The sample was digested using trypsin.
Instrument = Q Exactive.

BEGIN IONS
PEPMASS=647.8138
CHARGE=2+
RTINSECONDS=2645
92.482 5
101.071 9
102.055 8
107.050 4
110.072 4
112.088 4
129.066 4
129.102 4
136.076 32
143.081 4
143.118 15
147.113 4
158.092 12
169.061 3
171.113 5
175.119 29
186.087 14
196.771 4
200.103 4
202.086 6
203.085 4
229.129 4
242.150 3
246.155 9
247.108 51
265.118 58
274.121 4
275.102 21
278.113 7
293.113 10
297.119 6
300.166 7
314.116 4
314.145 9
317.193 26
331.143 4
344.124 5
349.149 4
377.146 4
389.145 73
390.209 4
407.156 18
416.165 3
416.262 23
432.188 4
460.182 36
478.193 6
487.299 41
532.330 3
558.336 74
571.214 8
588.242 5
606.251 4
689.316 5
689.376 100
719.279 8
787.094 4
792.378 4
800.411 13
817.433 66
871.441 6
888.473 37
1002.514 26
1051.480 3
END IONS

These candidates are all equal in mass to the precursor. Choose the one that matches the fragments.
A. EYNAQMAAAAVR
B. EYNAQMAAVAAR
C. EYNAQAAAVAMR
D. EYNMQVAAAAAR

Option B.

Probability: 0.99
Annotation: 101.071 [immonium Q] | 102.055 [a1] | 112.088 [immonium R-NH3] | 136.076 [immonium Y] | 143.081 [internal AA] | 143.118 [internal AV-CO] | 158.092 [y1-NH3] | 171.113 [internal AV] | 175.119 [y1] | 186.087 [internal NA] | 200.103 [internal AQ] | 203.085 [internal MA] | 229.129 [y2-NH3] | 242.150 [internal AAV] | 246.155 [y2] | 265.118 [a2] | 274.121 [internal MAA] | 275.102 [b2-H2O] | 278.113 [internal YN] | 293.113 [b2] | 300.166 [y3-NH3] | 314.145 [internal NAQ] | 317.193 [y3] | 331.143 [internal AQM] | 349.149 [internal YNA] | 389.145 [b3-H2O] | 407.156 [b3] | 416.262 [y4] | 460.182 [b4-H2O] | 478.193 [b4] | 487.299 [y5] | 558.336 [y6] | 588.242 [b5-H2O] | 606.251 [b5] | 689.376 [y7] | 719.279 [b6-H2O] | 800.411 [y8-NH3] | 817.433 [y8] | 871.441 [y9-NH3] | 888.473 [y9] | 1002.514 [y10]